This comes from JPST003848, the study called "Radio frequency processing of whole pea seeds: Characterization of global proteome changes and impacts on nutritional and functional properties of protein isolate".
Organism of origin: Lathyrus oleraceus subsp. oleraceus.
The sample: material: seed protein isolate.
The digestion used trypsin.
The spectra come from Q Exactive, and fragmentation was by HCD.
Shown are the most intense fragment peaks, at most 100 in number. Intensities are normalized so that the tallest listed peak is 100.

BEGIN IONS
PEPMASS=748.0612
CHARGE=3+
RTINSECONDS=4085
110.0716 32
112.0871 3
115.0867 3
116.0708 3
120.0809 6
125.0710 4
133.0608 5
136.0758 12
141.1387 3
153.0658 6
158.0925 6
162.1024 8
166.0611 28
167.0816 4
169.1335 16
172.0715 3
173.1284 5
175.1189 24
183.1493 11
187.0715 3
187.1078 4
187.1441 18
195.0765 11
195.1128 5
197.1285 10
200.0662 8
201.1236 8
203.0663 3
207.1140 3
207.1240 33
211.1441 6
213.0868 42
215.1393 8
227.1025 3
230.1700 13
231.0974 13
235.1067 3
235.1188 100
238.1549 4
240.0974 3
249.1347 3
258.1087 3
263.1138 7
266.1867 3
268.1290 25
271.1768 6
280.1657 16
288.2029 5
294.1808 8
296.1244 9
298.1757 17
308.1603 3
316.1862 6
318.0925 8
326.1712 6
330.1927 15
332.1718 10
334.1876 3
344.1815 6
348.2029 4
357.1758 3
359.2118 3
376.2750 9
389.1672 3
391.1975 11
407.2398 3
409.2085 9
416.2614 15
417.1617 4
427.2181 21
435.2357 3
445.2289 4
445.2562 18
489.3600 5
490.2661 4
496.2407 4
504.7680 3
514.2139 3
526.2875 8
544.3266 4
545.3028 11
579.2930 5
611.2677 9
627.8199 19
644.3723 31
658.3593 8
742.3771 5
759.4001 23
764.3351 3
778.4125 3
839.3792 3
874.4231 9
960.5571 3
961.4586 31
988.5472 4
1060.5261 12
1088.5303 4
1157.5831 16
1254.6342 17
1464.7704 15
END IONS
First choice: [Acetyl]-STLTVPHPLPPVSDDVEQLR [very strong, 99%]
Mods: acetylation on the N-terminus; Molecular formula: C99H160N26O33; Matched intensity: 50%; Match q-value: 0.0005; From protein: Annexin (KIW84_022274, A0A9D4YC37); Residues: 2-21; Order not shown by the fragments: S1-T2, V5-H7, P8-L9
Peak assignments: [(175.1189, "y1 +R"), (288.2029, "y2 +L"), (416.2614, "y3 +Q"), (545.3028, "y4 +E"), (644.3723, "y5 +V"), (759.4001, "y6 +D"), (874.4231, "y7 +D"), (961.4586, "y8 +S"), (1060.5261, "y9 +V"), (1157.5831, "y10 +P"), (579.2930, "y10(2+)"), (1254.6342, "y11 +P"), (627.8199, "y11(2+)"), (1464.7704, "y13 +PL"), (231.0974, "b2 +[Acetyl]-ST"), (344.1815, "b3 +L"), (445.2289, "b4 +T"), (778.4125, "b7 +VPH"), (988.5472, "b9 +PL"), (158.0925, "y1-NH3"), (271.1768, "y2-NH3"), (213.0868, "b2-H2O"), (326.1712, "b3-H2O"), (427.2181, "b4-H2O"), (526.2875, "b5-H2O"), (316.1862, "a3"), (960.5571, "a9"), (280.1657, "int. TVP-H2O"), (294.1808, "int. PPV"), (298.1757, "int. TVP"), (318.0925, "int. SDD"), (332.1718, "int. PHP"), (334.1876, "int. VPH"), (348.2029, "int. HPL"), (357.1758, "int. VEQ"), (417.1617, "int. VSDD"), (435.2357, "int. TVPH"), (445.2562, "int. PHPL"), (496.2407, "int. PPVSD"), (514.2139, "int. PVSDD"), (611.2677, "int. PPVSDD"), (110.0716, "imm(H)"), (112.0871, "imm(R-NH3)")]